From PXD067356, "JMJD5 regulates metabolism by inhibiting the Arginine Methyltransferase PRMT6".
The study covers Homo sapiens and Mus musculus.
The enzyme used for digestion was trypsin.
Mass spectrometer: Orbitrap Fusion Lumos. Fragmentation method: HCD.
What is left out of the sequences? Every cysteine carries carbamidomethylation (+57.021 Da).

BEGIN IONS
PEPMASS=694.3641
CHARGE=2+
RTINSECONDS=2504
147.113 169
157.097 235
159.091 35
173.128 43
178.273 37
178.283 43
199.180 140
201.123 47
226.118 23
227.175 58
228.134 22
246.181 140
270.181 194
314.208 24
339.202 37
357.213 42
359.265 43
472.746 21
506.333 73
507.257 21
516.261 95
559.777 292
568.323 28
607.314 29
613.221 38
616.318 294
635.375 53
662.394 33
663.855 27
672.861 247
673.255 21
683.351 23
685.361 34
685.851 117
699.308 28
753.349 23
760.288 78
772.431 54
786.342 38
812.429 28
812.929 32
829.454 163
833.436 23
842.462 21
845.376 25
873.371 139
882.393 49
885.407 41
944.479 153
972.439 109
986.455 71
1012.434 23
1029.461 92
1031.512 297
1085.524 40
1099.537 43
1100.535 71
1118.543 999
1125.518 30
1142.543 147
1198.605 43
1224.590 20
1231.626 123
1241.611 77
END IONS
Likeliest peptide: (+43.01)-LISSDGHEFIVK
P(correct): 65%
Other possibilities: none
Measured neutral mass: 1386.714 Da
Peak labels: {"1118.54": "y10", "1031.51": "y9", "616.32": "y11 2+", "559.78": "y10 2+", "157.10": "b1", "270.18": "b2", "147.11": "y1", "829.45": "y7", "944.48": "y8", "1142.54": "b10", "246.18": "y2", "1231.63": "y11", "685.85": "precursor-NH3 2+", "516.26": "y9 2+", "1029.46": "b9", "1241.61": "b11", "506.33": "y4", "1100.54": "y10-H2O", "772.43": "y6", "635.38": "y5", "882.39": "b8", "201.12": "IS internal", "359.27": "y3", "173.13": "IS-CO internal", "357.21": "b3", "339.20": "b3-H2O", "685.36": "precursor-H2O 2+", "607.31": "y11-H2O 2+", "812.43": "y7-NH3", "753.35": "b7", "472.75": "y8 2+", "507.26": "y9-H2O 2+"}